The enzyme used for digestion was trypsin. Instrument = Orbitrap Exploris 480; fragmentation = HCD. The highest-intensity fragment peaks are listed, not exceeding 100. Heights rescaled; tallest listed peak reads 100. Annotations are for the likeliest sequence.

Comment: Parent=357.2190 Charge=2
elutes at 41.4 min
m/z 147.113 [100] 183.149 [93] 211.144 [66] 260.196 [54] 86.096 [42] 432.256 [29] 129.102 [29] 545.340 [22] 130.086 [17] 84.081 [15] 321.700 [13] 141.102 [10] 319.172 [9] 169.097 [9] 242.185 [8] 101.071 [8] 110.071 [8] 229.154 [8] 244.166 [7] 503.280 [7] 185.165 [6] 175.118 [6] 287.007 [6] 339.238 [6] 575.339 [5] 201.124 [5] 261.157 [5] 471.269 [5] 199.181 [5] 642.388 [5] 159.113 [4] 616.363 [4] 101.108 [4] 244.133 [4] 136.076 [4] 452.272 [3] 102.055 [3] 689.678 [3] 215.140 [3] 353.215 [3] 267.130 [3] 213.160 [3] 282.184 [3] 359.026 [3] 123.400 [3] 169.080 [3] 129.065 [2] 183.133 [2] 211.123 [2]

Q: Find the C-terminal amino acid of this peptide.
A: Arginine [R].

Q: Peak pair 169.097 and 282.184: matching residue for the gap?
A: Here the gap is 113.087, a match for leucine or isoleucine (L/I) with its residue mass of 113.084.

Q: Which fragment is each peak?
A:
ion	m/z
y1	175.118
y3	319.172
y4	432.256
y5	545.340
y6	642.388
y6^2	321.700
b2	169.097
b3	282.184
a2	141.102
imm(L/I)	86.096

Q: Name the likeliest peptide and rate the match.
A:
- APLLGSR | highly likely, 95%

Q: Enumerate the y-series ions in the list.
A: y1, y3, y4, y5 and y6.

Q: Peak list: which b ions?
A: b2 and b3.

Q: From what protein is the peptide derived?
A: Solute carrier family 15 member 4 (Slc15a4, Q91W98), residues 6 to 12.

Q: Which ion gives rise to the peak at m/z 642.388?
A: Peak m/z 642.388 -> y6: the last 6 residues (PLLGSR), charge 1+.